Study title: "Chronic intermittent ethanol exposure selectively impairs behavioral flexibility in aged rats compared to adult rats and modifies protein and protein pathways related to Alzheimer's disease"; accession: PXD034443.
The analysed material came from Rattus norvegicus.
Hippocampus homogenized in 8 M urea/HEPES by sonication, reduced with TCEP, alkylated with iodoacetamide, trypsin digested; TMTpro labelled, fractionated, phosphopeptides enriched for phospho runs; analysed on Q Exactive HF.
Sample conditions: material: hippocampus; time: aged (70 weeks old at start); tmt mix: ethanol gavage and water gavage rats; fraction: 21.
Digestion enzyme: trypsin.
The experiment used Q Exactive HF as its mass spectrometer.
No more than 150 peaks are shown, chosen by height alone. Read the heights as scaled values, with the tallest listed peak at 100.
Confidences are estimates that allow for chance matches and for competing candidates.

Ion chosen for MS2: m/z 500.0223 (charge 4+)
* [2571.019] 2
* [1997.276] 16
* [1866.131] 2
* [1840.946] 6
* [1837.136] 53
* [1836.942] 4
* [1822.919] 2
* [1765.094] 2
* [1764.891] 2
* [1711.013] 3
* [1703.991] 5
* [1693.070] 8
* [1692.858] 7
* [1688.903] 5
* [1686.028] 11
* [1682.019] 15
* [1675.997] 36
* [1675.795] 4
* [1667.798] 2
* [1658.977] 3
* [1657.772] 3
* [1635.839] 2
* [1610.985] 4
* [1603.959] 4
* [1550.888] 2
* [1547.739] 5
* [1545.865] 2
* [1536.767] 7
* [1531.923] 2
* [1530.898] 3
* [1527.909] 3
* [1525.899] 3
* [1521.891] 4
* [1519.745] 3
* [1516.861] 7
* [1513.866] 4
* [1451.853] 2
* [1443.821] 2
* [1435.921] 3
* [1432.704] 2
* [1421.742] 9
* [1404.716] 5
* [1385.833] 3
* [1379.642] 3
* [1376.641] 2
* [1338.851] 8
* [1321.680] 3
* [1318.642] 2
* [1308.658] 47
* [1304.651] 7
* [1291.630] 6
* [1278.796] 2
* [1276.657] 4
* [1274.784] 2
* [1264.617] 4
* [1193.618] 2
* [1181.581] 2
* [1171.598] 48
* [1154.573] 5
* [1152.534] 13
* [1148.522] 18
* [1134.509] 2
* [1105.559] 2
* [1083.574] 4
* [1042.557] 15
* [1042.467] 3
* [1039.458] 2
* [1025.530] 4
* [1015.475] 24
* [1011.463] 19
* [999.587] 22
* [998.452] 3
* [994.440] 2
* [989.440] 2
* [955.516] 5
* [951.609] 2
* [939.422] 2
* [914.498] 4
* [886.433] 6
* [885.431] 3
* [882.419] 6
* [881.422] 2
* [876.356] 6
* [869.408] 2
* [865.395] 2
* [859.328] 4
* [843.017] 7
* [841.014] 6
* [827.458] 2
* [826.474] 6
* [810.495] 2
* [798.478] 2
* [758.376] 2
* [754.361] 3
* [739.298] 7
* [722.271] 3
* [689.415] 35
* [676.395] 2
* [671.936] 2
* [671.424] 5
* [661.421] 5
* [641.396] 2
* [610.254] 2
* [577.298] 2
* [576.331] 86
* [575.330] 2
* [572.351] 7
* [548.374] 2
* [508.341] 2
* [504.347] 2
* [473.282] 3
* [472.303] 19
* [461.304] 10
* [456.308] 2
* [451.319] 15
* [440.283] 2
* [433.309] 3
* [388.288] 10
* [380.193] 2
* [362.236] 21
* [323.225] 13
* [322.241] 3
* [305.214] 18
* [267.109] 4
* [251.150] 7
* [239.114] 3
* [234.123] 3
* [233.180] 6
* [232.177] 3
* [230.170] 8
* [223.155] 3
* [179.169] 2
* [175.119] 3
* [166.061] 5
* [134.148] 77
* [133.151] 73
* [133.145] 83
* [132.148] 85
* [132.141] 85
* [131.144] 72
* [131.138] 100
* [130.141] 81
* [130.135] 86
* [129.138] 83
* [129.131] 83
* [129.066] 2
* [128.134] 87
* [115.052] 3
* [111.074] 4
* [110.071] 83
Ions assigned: -
Best match: no reliable match